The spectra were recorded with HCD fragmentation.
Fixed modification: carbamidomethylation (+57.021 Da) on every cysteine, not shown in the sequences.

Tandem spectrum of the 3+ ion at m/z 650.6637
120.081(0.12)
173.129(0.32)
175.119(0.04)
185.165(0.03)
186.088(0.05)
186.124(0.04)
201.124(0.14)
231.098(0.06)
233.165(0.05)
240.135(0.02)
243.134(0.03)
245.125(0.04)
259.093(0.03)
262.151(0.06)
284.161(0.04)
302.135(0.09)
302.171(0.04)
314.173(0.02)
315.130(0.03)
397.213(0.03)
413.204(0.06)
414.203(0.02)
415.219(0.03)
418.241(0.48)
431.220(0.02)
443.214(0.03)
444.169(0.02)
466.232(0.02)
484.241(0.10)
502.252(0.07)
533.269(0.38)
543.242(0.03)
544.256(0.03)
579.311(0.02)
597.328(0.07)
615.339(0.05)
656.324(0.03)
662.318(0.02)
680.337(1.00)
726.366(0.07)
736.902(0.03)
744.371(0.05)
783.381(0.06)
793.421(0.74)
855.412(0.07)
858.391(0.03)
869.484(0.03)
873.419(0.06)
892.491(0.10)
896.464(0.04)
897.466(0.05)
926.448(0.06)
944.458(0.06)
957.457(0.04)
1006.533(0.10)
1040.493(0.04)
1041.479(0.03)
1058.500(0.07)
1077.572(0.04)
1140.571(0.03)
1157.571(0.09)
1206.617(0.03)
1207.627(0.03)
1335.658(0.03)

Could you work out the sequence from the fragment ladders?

Charge 3+ and m/z 650.6637 put the neutral mass of the precursor at 1948.969 Da.

From the C-terminus, the y series, with water plus one proton (19.018) as its origin:
y1 175.119: +156.101 = R
y2 262.151: +87.032 = S
y ion 418.241: +156.090 = a gap that fits R, or G + V (order open)
y ion 533.269: +115.028 = D
y ion 680.337: +147.068 = F
y ion 793.421: +113.084 = L/I
y ion 892.491: +99.070 = V
y ion 1006.533: +114.042 = N
y ion 1077.572: +71.039 = A
y ion 1206.617: +129.045 = E
y ion 1335.658: +129.041 = E
Mass difference, last y ion to MH+: 614.32 = an unassigned stretch

b ions in order from the N-terminus, measured from a proton (1.007):
b2 201.124: +200.117 = a gap that fits L/I + S, or T + V (order open)
b3 302.171: +101.047 = T
b5 502.252: +200.081 = a gap that fits A + E (order open)
b6 615.339: +113.087 = L/I
b8 873.419: +258.080 = tentatively E + E
b9 944.458: +71.039 = A
b10 1058.500: +114.042 = N
b11 1157.571: +99.071 = V

That gives [200.117 Da]T[200.081 Da]LEEANVLFD[156.090 Da]SR; these steps do not settle the rest. Any L could be I.

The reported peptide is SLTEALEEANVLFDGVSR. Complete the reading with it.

SL accounts for the 200.117 gap (calc. 200.116).
EA accounts for the 200.081 gap (calc. 200.080).
GV accounts for the 156.090 gap (calc. 156.090).
Calculated mass 1948.974 Da; observed 1948.969 Da.

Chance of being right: 99%
What each peak is: 120.081 [immonium F], 173.129 [a2], 175.119 [y1], 186.088 [int AN], 201.124 [b2], 231.098 [int TE], 243.134 [int LE], 245.125 [y2-NH3], 259.093 [int EE], 262.151 [y2], 284.161 [b3-H2O], 302.135 [int TEA], 302.171 [b3], 314.173 [int EAL], 315.130 [int EAN], 397.213 [y7^2], 413.204 [b4-H2O], 414.203 [int EANV], 415.219 [int LTEA], 418.241 [y4], 443.214 [int EALE], 484.241 [b5-H2O], 502.252 [b5], 533.269 [y5], 597.328 [b6-H2O], 615.339 [b6], 680.337 [y6], 726.366 [b7-H2O], 793.421 [y7], 855.412 [b8-H2O], 873.419 [b8], 892.491 [y8], 926.448 [b9-H2O], 944.458 [b9], 1006.533 [y9], 1040.493 [b10-H2O], 1041.479 [b10-NH3], 1058.500 [b10], 1077.572 [y10], 1157.571 [b11], 1206.617 [y11], 1207.627 [y11 13C], 1335.658 [y12]